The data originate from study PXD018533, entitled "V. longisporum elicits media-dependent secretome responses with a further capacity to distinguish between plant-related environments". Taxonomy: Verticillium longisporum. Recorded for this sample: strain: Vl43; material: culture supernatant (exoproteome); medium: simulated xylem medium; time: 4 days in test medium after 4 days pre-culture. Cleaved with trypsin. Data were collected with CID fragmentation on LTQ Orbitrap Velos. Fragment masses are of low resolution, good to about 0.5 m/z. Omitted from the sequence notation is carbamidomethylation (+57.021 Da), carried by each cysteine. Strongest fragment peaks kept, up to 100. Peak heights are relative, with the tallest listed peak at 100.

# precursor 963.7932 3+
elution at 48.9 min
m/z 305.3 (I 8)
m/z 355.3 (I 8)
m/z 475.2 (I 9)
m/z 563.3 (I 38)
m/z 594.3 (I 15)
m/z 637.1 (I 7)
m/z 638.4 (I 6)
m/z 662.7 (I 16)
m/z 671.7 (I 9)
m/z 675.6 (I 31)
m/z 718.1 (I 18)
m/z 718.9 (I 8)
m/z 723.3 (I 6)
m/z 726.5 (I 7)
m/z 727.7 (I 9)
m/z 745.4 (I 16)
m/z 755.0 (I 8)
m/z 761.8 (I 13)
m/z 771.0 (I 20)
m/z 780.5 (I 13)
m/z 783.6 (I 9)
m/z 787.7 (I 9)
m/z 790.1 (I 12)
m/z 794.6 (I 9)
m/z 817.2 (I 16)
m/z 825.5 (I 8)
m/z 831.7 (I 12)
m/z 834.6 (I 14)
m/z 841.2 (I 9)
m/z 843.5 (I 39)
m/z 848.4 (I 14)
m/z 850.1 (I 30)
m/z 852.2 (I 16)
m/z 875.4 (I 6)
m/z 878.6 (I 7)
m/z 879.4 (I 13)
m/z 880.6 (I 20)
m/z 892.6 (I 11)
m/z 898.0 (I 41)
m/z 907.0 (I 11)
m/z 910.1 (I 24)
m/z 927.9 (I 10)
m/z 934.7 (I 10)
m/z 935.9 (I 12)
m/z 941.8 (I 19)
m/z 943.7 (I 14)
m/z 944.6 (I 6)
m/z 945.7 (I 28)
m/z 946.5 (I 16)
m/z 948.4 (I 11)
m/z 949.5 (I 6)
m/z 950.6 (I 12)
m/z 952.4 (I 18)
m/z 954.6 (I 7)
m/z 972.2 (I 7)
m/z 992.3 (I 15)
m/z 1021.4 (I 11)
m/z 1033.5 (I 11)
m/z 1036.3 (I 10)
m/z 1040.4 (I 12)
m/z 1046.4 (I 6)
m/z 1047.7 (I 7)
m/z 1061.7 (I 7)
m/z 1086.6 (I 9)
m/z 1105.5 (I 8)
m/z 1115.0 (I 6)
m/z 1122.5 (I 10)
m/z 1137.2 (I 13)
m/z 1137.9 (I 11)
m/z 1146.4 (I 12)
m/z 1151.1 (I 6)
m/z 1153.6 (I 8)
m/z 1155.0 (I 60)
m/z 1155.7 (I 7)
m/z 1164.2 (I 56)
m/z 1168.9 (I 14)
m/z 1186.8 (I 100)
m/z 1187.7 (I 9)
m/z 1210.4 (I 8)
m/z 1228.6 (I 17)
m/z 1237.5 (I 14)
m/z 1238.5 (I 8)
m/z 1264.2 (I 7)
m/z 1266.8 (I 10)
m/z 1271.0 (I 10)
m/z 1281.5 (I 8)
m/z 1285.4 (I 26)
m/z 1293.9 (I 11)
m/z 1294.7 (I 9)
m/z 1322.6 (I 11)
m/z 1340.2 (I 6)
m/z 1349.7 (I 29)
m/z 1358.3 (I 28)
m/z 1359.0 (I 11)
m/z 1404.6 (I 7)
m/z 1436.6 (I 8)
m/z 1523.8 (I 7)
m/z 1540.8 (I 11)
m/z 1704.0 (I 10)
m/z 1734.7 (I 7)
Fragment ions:
| m/z | ion |
|---|---|
| 563.3 | y4 |
| 675.6 | y11^2 |
| 727.7 | b14^2 |
| 771.0 | b15^2 |
| 843.5 | b16-18^2 |
| 848.4 | y7 |
| 852.2 | b16^2 |
| 1021.4 | b19^2 |
| 1155.0 | b22-18^2 |
| 1164.2 | b22^2 |
| 1186.8 | y10 |
| 1187.7 | y10+i |
| 1210.4 | b11 |
| 1228.6 | b23-18^2 |
| 1237.5 | b23^2 |
| 1349.7 | y11 |
| 1358.3 | b25^2 or y25-18^2 |
| 1436.6 | y12 or b14-17 |
| 1523.8 | b15-17 |
| 1540.8 | b15 |
Candidates, best first: {"RTDGTSTVYDNN(deam)GASYPIQDAVFLQR": 0.75, "RTDGTSTVYDN(deam)NGASYPIQDAVFLQR": 0.05}
Same sequence; the site is what is uncertain.